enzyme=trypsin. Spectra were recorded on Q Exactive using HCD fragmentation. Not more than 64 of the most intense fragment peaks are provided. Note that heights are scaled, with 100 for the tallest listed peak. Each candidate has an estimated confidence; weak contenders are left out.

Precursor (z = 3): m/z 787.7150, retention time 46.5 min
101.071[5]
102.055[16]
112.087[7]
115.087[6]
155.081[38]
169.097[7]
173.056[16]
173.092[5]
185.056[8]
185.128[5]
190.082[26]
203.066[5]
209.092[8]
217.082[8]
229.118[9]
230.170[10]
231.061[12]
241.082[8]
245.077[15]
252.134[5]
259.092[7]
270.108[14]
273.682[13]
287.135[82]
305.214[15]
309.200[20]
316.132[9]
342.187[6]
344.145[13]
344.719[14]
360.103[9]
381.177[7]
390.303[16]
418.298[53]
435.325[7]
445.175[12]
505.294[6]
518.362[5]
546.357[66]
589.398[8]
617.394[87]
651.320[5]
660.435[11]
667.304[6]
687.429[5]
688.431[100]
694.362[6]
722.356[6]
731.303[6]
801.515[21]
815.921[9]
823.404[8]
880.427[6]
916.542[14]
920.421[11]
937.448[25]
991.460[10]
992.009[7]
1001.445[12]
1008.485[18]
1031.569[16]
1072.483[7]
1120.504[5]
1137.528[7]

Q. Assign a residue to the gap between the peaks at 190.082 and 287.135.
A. Spacing 97.053 -> proline (P), residue mass 97.053.

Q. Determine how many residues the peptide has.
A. Peptide length = 20 residues.

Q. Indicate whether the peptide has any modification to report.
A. Yes, specifically a TMTpro tag on the N-terminus and oxidation on M16.

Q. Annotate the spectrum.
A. Imm-Q (101.071), Imm-E (102.055), Imm-R-NH3 (112.087), internal PG (155.081), internal PA (169.097), y2-NH3 (173.056), internal AL (185.128), y2 (190.082), internal DD-CO (203.066), internal DE-CO (217.082), internal LD (229.118), internal DD (231.061), internal EE-H2O (241.082), internal DE (245.077), internal EE (259.092), y3-NH3 (270.108), y3 (287.135), cleaved tag (305.214), internal PAM(+15.99) (316.132), internal AGGR (342.187), internal LDD (344.145), internal DDE (360.103), a1 (390.303), b1 (418.298), internal PAM(+15.99)E (445.175), a2 (518.362), b2 (546.357), a3 (589.398), b3 (617.394), a4 (660.435), y7-CH4SO (667.304), b4 (688.431), y7 (731.303), b5 (801.515), b13^2 (815.921), y8-CH4SO (823.404), y9-CH4SO (880.427), b6 (916.542), y10-CH4SO (937.448), y10 (1001.445), y11-CH4SO (1008.485), b7 (1031.569), y11 (1072.483), y12-CH4SO (1137.528)

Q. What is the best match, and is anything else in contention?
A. (+304.21)-LQAALDDEEAGGRPAM(+15.99)EPGN
Estimated probability: 99%

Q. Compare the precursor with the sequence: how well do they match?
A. Error -0.3 ppm vs. calculated m/z 787.7152.

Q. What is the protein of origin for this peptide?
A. Heterogeneous nuclear ribonucleoprotein U (HNRNPU, Q00839), residues 38 to 57.

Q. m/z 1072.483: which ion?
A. What appears at m/z 1072.483 is y11, namely the last 11 residues (AGGRPAMEPGN), charge 1+.

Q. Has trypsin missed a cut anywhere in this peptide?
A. No missed cleavages.